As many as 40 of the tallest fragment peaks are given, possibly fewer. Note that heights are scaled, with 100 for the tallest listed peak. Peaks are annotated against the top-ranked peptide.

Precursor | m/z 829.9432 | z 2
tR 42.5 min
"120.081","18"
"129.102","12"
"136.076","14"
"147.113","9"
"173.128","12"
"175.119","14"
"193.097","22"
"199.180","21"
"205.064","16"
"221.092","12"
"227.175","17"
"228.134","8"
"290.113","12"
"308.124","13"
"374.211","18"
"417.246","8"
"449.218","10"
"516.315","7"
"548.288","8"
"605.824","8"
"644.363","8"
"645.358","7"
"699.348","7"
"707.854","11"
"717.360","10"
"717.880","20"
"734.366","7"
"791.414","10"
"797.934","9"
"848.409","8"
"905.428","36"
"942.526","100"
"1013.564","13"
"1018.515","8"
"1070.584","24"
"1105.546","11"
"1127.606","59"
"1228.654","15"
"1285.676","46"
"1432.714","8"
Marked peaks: 175.119 is y_1 +R; 417.246 is y_3 +LE; 516.315 is y_4 +V; 645.358 is y_5 +E; 942.526 is y_8 +PSL; 1013.564 is y_9 +A; 1070.584 is y_10 +G; 1127.606 is y_11 +G; 1228.654 is y_12 +T; 1285.676 is y_13 +G; 1432.714 is y_14 +M(+15.99); 227.175 is b_2 +LI; 374.211 is b_3 +M(+15.99); 717.360 is b_8; 605.824 is y_12-H2O++; 707.854 is y_14-H2O++; 699.348 is b_8-H2O; 199.180 is a_2; 205.064 is internal M(+15.99)G
Candidates, best first:
1. LIM(+15.99)GTGGAPSLEVLER, 99%
Elemental formula: C71H123N19O24S
Monoisotopic mass: 1657.8709 Da
Precursor error: +0.6 ppm
Share of listed intensity explained: 61%
Protein: Thiazole synthase (thiG, D6AWW4)
Residues: 17-32
Taxon: Streptomyces albidoflavus

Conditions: Proteins were digested with trypsin. The mass spectrometer used was Orbitrap Exploris 480, with HCD as the fragmentation method.